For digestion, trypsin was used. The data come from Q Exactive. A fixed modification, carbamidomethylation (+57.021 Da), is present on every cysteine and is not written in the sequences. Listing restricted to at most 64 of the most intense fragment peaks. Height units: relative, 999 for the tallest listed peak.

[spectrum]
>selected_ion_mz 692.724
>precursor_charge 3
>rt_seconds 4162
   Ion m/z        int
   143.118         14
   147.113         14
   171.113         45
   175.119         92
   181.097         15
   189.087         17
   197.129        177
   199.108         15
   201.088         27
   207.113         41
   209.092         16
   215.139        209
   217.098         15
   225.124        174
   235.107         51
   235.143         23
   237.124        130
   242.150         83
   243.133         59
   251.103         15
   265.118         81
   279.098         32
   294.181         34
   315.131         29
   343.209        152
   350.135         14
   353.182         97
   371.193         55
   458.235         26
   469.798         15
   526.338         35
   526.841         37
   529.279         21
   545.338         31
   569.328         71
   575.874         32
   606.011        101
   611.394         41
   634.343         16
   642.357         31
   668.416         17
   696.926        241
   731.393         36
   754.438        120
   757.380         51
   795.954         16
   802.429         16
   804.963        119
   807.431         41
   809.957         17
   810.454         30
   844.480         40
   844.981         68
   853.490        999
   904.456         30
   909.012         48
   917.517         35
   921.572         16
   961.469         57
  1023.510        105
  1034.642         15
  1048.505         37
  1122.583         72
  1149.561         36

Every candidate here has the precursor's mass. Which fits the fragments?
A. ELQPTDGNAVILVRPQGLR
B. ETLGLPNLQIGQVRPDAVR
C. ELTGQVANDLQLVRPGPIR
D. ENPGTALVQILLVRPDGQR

A; ELQPTDGNAVILVRPQGLR.

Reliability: confident, 99%
Fragment ions:
int AV-CO	143.12
int AV	171.11
y1	175.12
int PT-H2O	181.10
int PT	199.11
a2	215.14
b2-H2O	225.12
int LQ	242.15
b2	243.13
b3-H2O	353.18
b3	371.19
y8 2+	469.80
y9 2+	526.34
y9 2+ 13C	526.84
y16 3+	569.33
y10 2+	575.87
y11 2+	611.39
y12 2+	668.42
y13 2+	696.93
y14 2+	754.44
y15-H2O 2+	795.95
y15 2+	804.96
y16-H2O 2+	844.48
y16-NH3 2+	844.98
y16 2+	853.49
y17-NH3 2+	909.01
y17 2+	917.52
y8-NH3	921.57
y9-NH3	1034.64